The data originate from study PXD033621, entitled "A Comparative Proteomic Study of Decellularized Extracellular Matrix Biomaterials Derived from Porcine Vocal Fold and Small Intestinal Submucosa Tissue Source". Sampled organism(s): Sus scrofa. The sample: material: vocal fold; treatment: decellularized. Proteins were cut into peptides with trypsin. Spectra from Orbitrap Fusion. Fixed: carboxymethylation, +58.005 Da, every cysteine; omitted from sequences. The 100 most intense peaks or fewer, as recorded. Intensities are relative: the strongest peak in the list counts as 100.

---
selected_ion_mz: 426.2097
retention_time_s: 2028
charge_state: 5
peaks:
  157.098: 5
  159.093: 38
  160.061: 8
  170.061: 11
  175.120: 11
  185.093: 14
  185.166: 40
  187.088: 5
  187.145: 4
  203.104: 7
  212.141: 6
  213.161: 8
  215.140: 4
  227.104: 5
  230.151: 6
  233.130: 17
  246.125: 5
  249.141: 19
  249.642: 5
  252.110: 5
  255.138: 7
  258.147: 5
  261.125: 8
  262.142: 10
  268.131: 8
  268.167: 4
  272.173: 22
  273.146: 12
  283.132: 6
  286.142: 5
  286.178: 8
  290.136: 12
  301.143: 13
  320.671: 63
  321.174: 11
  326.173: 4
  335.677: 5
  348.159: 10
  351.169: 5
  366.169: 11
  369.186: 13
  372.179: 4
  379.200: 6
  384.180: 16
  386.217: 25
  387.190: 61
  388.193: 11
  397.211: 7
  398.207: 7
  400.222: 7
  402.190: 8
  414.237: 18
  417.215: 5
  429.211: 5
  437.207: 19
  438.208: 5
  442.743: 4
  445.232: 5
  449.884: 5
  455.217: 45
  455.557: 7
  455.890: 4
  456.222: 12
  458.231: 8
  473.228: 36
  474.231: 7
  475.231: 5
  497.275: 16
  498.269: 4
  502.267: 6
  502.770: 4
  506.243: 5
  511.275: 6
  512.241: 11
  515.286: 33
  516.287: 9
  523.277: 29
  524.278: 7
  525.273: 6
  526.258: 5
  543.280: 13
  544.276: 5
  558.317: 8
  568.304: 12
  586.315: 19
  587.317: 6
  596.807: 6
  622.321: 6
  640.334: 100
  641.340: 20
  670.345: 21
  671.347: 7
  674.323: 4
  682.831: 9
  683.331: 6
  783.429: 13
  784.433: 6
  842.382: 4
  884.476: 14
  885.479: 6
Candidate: TKPYSWGDGNHTLFHNPR
How sure: 99%
Modifications: none | Molecular formula: C96H135N29O27 | Theoretical neutral mass: 2126.0082 Da | Mass error: +1.8 ppm | Share of listed intensity explained: 27% | Cleavages seen: 12 of 17 | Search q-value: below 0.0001 | Precursor neutral mass: 2126.012 Da | Order not fixed by the main ion series: T1-K2, P3-W6, G7-D8
Peak annotations: 159.093 immonium W, 523.277 y4, 386.217 y3, 272.173 y2, 670.345 y5, 884.476 y7, 369.186 y3-NH3, 783.429 y6, 175.120 y1, 348.159 internal PYS, 262.142 y4++, 682.831 y12++, 402.190 b7-NH3++, 524.278 y4 13C, 455.557 y12+++, 398.207 y10+++, 671.347 y5 13C, 230.151 b2, 379.200 y9+++, 511.275 y8++, 885.479 y7 13C, 596.807 y10++, 784.433 y6 13C, 212.141 b2-H2O, 502.267 y8-H2O++, 683.331 y12++ 13C, 335.677 y5++, 455.890 y12+++ 13C, 442.743 y7++, 674.323 y12-NH3++, 502.770 y8-H2O++ 13C